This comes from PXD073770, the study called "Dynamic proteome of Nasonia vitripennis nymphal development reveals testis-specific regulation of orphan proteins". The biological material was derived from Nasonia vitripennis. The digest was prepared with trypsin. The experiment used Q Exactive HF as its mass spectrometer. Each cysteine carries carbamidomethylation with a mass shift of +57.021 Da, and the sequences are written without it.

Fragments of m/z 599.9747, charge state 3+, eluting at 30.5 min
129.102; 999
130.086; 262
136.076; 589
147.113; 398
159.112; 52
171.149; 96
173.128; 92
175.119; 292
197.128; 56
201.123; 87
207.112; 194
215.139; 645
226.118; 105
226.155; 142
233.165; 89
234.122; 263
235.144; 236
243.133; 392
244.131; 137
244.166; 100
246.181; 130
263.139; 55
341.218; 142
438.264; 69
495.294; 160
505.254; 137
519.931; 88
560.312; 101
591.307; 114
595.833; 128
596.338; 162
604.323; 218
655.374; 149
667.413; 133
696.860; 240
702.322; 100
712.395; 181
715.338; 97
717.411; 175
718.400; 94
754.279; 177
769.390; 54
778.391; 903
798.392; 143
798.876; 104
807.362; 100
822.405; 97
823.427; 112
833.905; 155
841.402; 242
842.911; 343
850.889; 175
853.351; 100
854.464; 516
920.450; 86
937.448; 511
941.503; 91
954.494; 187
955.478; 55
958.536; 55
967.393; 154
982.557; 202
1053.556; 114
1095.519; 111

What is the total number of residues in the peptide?
It has 15 residues.

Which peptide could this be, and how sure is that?
LEYSDAHKHLVQAMR (confidence 99%)

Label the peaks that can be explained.
136.08: imm(Y)
175.12: y(1)
215.14: a(2)
243.13: b(2)
341.22: internal LVQ
505.25: y(4)
560.31: y(9)(2+)
595.83: y(10)(2+)
596.34: y(10)(2+) isotope
604.32: y(5)
696.86: y(12)(2+)
717.41: y(6)
769.39: y(13)-18(2+)
778.39: y(13)(2+)
833.91: y(14)-18(2+)
842.91: y(14)(2+)
854.46: y(7)
982.56: y(8)

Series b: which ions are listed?
b2.

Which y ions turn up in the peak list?
y1, y4, y5, y6, y7, y8, y9, y10, y12, y13 and y14.

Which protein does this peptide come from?
PCI domain-containing protein (100114055, A0A7M7G7B9), residues 263 to 277.

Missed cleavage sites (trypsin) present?
1: after K8.